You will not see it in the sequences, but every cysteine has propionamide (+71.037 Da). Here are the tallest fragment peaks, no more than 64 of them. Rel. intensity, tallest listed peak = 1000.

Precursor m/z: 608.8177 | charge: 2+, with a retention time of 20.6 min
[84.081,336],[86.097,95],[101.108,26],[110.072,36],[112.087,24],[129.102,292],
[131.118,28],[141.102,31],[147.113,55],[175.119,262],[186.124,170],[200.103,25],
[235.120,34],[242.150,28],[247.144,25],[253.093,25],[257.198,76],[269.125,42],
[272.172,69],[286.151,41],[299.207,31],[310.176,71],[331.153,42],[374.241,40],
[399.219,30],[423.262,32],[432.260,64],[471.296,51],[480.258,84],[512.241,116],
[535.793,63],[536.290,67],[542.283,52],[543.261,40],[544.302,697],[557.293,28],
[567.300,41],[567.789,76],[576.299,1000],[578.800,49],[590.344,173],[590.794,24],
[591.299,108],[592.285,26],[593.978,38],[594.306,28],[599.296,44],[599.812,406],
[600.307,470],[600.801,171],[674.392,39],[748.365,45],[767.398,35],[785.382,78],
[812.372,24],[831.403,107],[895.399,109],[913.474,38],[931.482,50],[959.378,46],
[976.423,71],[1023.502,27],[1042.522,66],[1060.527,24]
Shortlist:
* ERQEIEKER	0.99
Modifications: none | Calculated mass: 1215.6208 Da | Explained intensity: 44% | Bond coverage: 6 of 8 | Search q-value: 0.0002 | Order not fixed by the main ion series: Q3-E4, I5-E6
Marked peaks:
[84.081,336] (Imm-K-NH3),[86.097,95] (Imm-L/I),[101.108,26] (Imm-K),[110.072,36] (?),[112.087,24] (Imm-R-NH3),[129.102,292] (?),
[131.118,28] (?),[141.102,31] (?),[147.113,55] (?),[175.119,262] (y1),[186.124,170] (?),[200.103,25] (?),
[235.120,34] (?),[242.150,28] (?),[247.144,25] (?),[253.093,25] (?),[257.198,76] (?),[269.125,42] (b2-NH3),
[272.172,69] (?),[286.151,41] (b2),[299.207,31] (?),[310.176,71] (?),[331.153,42] (?),[374.241,40] (?),
[399.219,30] (?),[423.262,32] (?),[432.260,64] (y3),[471.296,51] (?),[480.258,84] (?),[512.241,116] (?),
[535.793,63] (y8-NH3^2),[536.290,67] (y8-NH3^2 M+1),[542.283,52] (?),[543.261,40] (b4),[544.302,697] (y8^2),[557.293,28] (?),
[567.300,41] (?),[567.789,76] (?),[576.299,1000] (?),[578.800,49] (?),[590.344,173] (?),[590.794,24] (?),
[591.299,108] (?),[592.285,26] (?),[593.978,38] (?),[594.306,28] (?),[599.296,44] (?),[599.812,406] (precursor-H2O^2),
[600.307,470] (precursor-NH3^2),[600.801,171] (?),[674.392,39] (y5),[748.365,45] (?),[767.398,35] (?),[785.382,78] (b6),
[812.372,24] (?),[831.403,107] (?),[895.399,109] (?),[913.474,38] (b7),[931.482,50] (y7),[959.378,46] (?),
[976.423,71] (?),[1023.502,27] (?),[1042.522,66] (b8),[1060.527,24] (?)

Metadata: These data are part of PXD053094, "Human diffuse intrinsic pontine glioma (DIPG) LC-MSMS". Organism(s): Homo sapiens. The sample: material: anti-Flag immunoprecipitate from whole-cell lysate; extract: Flag affinity pull-down, SDS-PAGE gel bands. The proteins were cleaved with trypsin. Instrument = Q Exactive HF; fragmentation = HCD.